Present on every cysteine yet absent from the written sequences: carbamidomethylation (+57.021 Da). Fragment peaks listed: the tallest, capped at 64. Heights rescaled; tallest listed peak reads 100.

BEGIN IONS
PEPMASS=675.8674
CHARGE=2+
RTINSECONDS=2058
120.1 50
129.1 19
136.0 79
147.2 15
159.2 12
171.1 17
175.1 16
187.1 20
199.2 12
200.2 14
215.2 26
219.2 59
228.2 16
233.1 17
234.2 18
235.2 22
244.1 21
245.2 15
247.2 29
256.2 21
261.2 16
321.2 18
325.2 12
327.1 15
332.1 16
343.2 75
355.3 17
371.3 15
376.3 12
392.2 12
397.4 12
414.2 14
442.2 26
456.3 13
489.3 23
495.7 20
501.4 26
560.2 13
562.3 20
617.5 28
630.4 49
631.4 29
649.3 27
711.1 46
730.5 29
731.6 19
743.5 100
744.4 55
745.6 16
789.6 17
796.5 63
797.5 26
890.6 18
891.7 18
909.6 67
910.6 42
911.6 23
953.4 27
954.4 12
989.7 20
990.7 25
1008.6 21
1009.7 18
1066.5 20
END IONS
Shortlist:
1. VDQVIFSGLASSK - 99%
Modified residues: none; Chemical formula: C60H99N15O20; Calculated mass: 1349.7191 Da; Precursor error: +0.9 ppm; Backbone bonds with an ion: 10 of 12
Interpreted peaks: {"imm F": 120.1, "y1-H2O": 129.1, "y1": 147.2, "a2": 187.1, "b2": 215.2, "y2": 234.2, "y3": 321.2, "b3-H2O": 325.2, "b3": 343.2, "y4": 392.2, "a4": 414.2, "b4": 442.2, "y6": 562.3, "y7": 649.3, "b7": 789.6, "y8": 796.5, "y8 isotope": 797.5, "y9": 909.6, "y9 isotope": 910.6, "y10": 1008.6}

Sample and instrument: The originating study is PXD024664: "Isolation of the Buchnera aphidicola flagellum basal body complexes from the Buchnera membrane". The analysed material came from Buchnera aphidicola str. APS (Acyrthosiphon pisum). Buchnera cells isolated from pea aphids, lysed (lysozyme, EDTA, Triton, DNase), pH 10, 5000g spins, 30,000g pellet in TET buffer; SDS-PAGE bands excised; C18 nanoLC-MS/MS on Orbitrap Fusion, HCD; SEQUEST/Proteome Discoverer. Experimental condition: strain: APS (symbiont of Acyrthosiphon pisum); material: Buchnera cells isolated from pea aphids; host: Acyrthosiphon pisum line LSR1, 4th instar. Proteolytic enzyme: trypsin. Instrument | Orbitrap Fusion. MS2 resolution: low (0.5 m/z tolerance).